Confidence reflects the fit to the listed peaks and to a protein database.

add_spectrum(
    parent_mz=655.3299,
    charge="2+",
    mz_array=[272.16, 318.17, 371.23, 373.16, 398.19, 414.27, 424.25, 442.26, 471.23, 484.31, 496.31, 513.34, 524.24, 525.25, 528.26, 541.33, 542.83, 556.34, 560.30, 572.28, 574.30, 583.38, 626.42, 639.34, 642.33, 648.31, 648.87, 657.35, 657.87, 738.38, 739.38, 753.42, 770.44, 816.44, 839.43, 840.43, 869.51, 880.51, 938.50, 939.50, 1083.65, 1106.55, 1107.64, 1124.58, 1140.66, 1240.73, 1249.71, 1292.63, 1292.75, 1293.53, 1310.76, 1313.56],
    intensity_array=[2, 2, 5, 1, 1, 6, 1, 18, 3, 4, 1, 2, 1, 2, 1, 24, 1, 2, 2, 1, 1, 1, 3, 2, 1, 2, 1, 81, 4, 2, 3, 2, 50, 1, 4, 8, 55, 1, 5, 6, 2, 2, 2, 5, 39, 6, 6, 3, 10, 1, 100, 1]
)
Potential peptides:
1. GQWVTK(+86.04)FDSR (prob. 35%)
Precursor neutral mass: 1308.645 Da
Explained peaks: 471.23 = b4, 524.24 = y4, 572.28 = b5, 738.38 = y5, 839.43 = y6, 938.50 = y7, 1106.55 = y8-H2O, 1124.58 = y8

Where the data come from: In terms of species, the sample is from Mus musculus. The sample: material: kidney. Digestion: trypsin. Recorded on timsTOF Pro. The software merged each recognised isotope cluster into one peak at charge 1.